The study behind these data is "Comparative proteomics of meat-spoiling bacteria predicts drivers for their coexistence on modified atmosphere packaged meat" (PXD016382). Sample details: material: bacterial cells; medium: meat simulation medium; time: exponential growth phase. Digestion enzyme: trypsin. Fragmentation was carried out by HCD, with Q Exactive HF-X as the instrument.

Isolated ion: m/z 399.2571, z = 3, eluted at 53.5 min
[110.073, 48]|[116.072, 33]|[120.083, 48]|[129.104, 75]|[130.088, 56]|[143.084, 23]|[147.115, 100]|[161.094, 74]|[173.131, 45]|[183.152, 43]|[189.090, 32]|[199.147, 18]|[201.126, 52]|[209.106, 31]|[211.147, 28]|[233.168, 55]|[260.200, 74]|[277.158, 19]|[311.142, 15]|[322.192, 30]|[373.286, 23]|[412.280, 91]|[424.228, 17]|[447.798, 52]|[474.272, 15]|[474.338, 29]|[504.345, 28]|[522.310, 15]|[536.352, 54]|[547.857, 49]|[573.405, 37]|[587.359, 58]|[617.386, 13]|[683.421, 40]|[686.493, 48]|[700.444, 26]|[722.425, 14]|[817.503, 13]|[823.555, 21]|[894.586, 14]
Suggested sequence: TSLAHLVTLLK (almost certain)
Chemical formula: C55H98N14O15
Precursor mass error: +13.2 ppm
Matched intensity: 66%
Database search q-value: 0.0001
Assignments:
110.07 H immonium
129.10 y1-H2O
130.09 y1-NH3
147.12 y1
161.09 a2
173.13 internal-SL-CO
189.09 b2
201.13 internal-SL
209.11 internal-AH
260.20 y2
322.19 internal-LAH
373.29 y3
412.28 y7++
447.80 y8++
474.34 y4
504.35 y9++
547.86 y10++
573.41 y5
686.49 y6
722.43 b7
823.56 y7
894.59 y8